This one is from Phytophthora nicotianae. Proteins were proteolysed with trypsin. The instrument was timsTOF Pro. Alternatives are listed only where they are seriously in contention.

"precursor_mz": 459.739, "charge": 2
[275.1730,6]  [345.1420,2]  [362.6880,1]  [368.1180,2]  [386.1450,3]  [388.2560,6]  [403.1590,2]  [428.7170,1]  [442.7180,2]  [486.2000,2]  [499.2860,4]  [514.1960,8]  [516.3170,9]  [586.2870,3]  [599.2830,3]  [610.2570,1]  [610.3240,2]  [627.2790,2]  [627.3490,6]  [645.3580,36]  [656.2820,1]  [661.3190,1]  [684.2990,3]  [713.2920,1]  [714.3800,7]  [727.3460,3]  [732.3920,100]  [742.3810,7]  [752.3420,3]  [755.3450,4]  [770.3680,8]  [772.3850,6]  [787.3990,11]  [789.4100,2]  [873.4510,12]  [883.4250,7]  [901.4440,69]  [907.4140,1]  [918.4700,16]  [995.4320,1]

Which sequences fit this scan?
1. WSEQLGAK: firm

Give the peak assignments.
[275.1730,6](y3)  [345.1420,2](internal SEQ)  [362.6880,1](unknown)  [368.1180,2](unknown)  [386.1450,3](unknown)  [388.2560,6](y4)  [403.1590,2](b3)  [428.7170,1](unknown)  [442.7180,2](unknown)  [486.2000,2](unknown)  [499.2860,4](y5-NH3)  [514.1960,8](b4-NH3)  [516.3170,9](y5)  [586.2870,3](unknown)  [599.2830,3](unknown)  [610.2570,1](unknown)  [610.3240,2](unknown)  [627.2790,2](b5-NH3)  [627.3490,6](y6-H2O)  [645.3580,36](y6)  [656.2820,1](unknown)  [661.3190,1](unknown)  [684.2990,3](b6-NH3)  [713.2920,1](unknown)  [714.3800,7](y7-H2O)  [727.3460,3](unknown)  [732.3920,100](y7)  [742.3810,7](unknown)  [752.3420,3](unknown)  [755.3450,4](b7-NH3)  [770.3680,8](unknown)  [772.3850,6](unknown)  [787.3990,11](unknown)  [789.4100,2](unknown)  [873.4510,12](unknown)  [883.4250,7](unknown)  [901.4440,69](unknown)  [907.4140,1](unknown)  [918.4700,16](prec)  [995.4320,1](unknown)